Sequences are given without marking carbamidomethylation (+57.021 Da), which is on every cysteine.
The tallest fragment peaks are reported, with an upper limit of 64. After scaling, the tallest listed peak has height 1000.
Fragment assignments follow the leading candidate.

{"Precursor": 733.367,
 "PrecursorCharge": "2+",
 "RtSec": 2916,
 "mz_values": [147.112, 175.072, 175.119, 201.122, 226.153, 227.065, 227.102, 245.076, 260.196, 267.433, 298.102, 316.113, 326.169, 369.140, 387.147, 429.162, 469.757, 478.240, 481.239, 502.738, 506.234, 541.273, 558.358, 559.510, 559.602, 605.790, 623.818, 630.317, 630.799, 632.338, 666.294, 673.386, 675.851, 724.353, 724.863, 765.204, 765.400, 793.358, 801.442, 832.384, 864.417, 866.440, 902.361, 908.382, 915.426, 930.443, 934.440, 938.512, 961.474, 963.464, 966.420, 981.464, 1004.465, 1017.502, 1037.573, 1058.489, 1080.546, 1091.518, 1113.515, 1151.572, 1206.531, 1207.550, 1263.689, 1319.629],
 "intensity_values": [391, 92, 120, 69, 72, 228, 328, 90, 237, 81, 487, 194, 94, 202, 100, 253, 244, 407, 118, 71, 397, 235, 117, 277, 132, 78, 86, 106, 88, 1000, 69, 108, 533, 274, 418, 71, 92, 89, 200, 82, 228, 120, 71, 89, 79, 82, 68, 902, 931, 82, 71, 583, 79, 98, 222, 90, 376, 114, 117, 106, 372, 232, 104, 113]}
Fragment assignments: 147.112 is y(1)+, 260.196 is y(2)+, 558.358 is y(5)+, 673.386 is y(6)+, 801.442 is y(7)+, 938.512 is y(8)+, 469.757 is y(8)++, 1037.573 is y(9)+, 1263.689 is y(11)+, 632.338 is y(11)++, 675.851 is y(12)++, 429.162 is b(4)+, 793.358 is b(7)+, 908.382 is b(8)+, 1206.531 is b(11)+, 1319.629 is b(12)+, 623.818 is y(11)-NH3++, 175.072 is a(2)+, 724.353 is prec-H2O++, 724.863 is prec-NH3++, 227.102 is int. PE, 326.169 is int. PEV
Suggested sequence: DSPEVHQDLNALK (very strong, 99%)
Bond coverage: 9 of 12 | Protein match: Mediator of RNA polymerase II transcription subunit 9 (MED9, Q9NWA0) | Residues: 79-91 | Organism: Homo sapiens | Precursor neutral mass: 1464.719 Da

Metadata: Sample source (organism): Homo sapiens. Sample conditions: strain: NB4; material: cells; medium: RPMI-1640; method: label-free nanoLC-MS/MS, Q Exactive, Top10 HCD. Protein digestion was performed with trypsin. Fragmentation was carried out by HCD.